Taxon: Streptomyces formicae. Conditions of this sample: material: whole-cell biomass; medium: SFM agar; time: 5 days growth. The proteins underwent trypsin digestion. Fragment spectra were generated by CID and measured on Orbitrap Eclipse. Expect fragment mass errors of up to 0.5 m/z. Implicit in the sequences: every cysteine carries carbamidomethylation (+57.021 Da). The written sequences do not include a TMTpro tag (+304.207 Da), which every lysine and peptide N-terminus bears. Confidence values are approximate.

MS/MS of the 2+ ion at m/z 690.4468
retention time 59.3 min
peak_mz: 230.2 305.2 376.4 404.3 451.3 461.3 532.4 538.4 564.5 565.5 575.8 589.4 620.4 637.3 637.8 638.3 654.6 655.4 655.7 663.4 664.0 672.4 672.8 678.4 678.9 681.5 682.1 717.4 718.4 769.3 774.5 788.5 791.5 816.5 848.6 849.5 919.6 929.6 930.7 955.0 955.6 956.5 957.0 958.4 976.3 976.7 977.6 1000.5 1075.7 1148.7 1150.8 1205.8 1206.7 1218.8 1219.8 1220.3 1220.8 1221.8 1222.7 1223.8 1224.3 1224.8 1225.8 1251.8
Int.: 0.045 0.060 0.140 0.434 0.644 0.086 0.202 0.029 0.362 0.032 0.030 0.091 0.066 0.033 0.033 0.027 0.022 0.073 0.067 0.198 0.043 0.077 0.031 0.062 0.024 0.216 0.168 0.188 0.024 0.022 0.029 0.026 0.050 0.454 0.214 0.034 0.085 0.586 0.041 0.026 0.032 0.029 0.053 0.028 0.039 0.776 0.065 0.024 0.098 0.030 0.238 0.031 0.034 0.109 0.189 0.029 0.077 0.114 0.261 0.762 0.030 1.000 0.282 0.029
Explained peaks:
451.3: y1
564.5: y2
663.4: y3
791.5: y4
848.6: y5
919.6: y6
976.7: y7
404.3: b1
461.3: b2
532.4: b3
589.4: b4
717.4: b5
816.5: b6
929.6: b7
774.5: y4-17
376.4: a1
788.5: a6
681.5: p-18(2+)
565.5: y2 M+1
718.4: b5 M+1
849.5: y5 M+1
930.7: b7 M+1
977.6: y7 M+1
Peptide: VGAGQVIK, probability 0.99
Modifications: only the fixed ones
Chemical formula: C50[13C]14H112N12[15N]4O16
Theoretical neutral mass: 1378.8793 Da
Error: -0.2 ppm
Intensity explained: 53%
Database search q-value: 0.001
From protein: Elongation factor Tu (tuf, A0A291QDM5)
Location: 387-394
Protein's organism: Streptomyces formicae
Residues whose order the peaks leave open: none